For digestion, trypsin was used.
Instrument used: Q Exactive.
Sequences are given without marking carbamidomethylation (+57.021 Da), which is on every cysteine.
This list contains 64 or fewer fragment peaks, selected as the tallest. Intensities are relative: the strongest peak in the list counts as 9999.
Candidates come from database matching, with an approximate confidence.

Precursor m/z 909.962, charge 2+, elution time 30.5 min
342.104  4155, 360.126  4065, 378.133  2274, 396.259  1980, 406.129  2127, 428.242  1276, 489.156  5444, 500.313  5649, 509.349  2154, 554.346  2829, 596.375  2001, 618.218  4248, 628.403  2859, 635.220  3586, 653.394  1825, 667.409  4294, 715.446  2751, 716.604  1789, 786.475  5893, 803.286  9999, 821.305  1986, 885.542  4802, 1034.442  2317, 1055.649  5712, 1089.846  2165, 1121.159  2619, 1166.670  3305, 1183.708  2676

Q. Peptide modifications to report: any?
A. Yes, as follows: oxidation on M3.

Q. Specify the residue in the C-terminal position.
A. Threonine (T).

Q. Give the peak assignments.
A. 360.126 = b3-H2O | 378.133 = b3 | 396.259 = internal-KPVA | 406.129 = internal-M[+15.9949]EE | 500.313 = y5 | 618.218 = b5-H2O | 628.403 = y6 | 715.446 = y7 | 786.475 = y8 | 803.286 = b7-H2O | 821.305 = b7 | 885.542 = y9 | 1055.649 = y11 | 1166.670 = y12-NH3 | 1183.708 = y12

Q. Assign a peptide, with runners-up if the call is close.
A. ETM[+15.9949]EEQGLVASKPVAIT, very high

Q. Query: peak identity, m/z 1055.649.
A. m/z 1055.649 = y11; the last 11 residues (GLVASKPVAIT), charge 1+.

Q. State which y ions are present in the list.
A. y5, y6, y7, y8, y9, y11 and y12.